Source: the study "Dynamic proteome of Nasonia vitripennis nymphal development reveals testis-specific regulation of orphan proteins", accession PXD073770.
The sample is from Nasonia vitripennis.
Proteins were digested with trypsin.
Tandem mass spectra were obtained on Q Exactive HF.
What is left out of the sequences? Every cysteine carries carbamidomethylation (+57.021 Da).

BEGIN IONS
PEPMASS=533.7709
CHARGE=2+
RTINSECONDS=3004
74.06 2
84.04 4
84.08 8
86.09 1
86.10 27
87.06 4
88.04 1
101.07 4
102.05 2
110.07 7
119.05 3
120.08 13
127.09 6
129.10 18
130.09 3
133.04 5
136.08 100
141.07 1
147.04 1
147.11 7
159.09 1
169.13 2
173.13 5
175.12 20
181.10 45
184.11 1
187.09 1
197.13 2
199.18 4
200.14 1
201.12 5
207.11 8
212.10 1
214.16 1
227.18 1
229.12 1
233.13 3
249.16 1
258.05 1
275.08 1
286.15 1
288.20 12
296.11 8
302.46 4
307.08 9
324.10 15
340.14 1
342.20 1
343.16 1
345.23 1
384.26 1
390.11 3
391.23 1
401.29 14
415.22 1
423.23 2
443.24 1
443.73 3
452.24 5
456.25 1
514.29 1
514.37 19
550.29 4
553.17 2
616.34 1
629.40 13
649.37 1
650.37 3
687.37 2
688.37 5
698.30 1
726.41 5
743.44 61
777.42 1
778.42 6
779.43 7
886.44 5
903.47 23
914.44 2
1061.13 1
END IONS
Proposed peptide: YCNDILLR
Confidence: very strong
Alternatives: nothing close
Molecular formula: C46H75N13O14S; Explained intensity: 63%; Backbone bonds with an ion: 7 of 7; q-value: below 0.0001; Measured neutral mass: 1065.527 Da; Order not fixed by the main ion series: none
Peak annotations: 175.12 = y1, 288.20 = y2, 401.29 = y3, 514.37 = y4, 629.40 = y5, 743.44 = y6, 903.47 = y7, 452.24 = y7++, 324.10 = b2, 553.17 = b4, 384.26 = y3-NH3, 726.41 = y6-NH3, 886.44 = y7-NH3, 443.24 = y7-H2O++, 296.11 = a2, 199.18 = IL-CO internal, 201.12 = DI-CO internal, 227.18 = IL internal, 229.12 = DI internal, 275.08 = CN internal, 342.20 = DIL internal, 343.16 = NDI internal, 390.11 = CND internal, 456.25 = NDIL internal, 86.10 = imm(L/I), 87.06 = imm(N), 88.04 = imm(D), 133.04 = imm(C(cam)), 136.08 = imm(Y)